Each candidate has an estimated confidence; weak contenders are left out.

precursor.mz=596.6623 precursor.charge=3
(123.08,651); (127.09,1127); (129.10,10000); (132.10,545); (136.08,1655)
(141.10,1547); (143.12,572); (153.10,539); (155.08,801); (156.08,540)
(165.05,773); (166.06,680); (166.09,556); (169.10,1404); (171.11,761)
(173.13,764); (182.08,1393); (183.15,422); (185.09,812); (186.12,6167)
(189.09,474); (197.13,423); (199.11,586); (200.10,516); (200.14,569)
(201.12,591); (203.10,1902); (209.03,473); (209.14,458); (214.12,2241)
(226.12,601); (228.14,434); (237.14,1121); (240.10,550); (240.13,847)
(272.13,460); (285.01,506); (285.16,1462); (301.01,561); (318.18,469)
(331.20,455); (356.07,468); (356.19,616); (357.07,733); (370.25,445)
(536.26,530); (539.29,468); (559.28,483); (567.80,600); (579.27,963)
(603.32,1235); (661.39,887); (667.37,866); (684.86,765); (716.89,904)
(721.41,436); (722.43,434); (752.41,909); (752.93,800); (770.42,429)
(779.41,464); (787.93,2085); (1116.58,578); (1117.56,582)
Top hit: NVAAVKAPGFGDRRKAM
Confidence in the match: 0.90
Competing matches: none close
PTMs: none
Share of listed intensity explained: 33%
Backbone bonds with an ion: 7 of 16
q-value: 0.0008
Species: Nitrospira moscoviensis
Measured neutral mass: 1786.965 Da
Order not shown by the fragments: N1-V2, P8-D12, R13-M17
Peak labels: y5 (661.39) | y5++ (331.20) | y10++ (567.80) | y11++ (603.32) | y12++ (667.37) | y13++ (716.89) | y14++ (752.41) | y15++ (787.93) | b2 (214.12) | b3 (285.16) | b4 (356.19) | y10-H2O (1116.58) | y10-NH3 (1117.56) | y10-NH3++ (559.28) | a2 (186.12) | int APG (226.12) | int AAVK (370.25)

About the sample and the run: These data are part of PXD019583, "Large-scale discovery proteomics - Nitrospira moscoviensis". organism=Nitrospira moscoviensis. The sample: strain: M-1; genome: NZ_CP011801.1; material: cells; medium: NOB mineral salts medium with nitrite; setting: membrane bioreactor, steady state; extract: membrane protein fraction (DDM solubilised). Digestion protease: chymotrypsin. Instrument of acquisition: Q Exactive.